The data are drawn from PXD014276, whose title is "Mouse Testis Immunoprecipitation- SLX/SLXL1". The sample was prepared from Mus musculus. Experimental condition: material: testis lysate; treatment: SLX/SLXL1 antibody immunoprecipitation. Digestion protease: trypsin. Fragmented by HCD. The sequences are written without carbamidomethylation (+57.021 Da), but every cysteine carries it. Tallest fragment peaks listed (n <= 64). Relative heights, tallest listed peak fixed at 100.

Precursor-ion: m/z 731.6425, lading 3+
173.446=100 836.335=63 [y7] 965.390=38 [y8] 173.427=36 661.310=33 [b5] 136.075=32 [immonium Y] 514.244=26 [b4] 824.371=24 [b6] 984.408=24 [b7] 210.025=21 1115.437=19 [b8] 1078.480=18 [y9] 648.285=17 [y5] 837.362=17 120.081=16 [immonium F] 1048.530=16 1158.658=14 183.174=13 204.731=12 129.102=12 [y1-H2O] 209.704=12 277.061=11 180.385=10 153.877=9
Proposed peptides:
1. NYHVFYCMLEGMNEEEK	very strong
Modified residues: only the fixed ones; Mass error: +2.0 ppm; Bond coverage: 8 of 16; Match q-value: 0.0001; Protein match: Unconventional myosin-VIIa (Myo7a, P97479); Position in protein: 251-267; Species: Mus musculus; Measured neutral mass: 2191.906 Da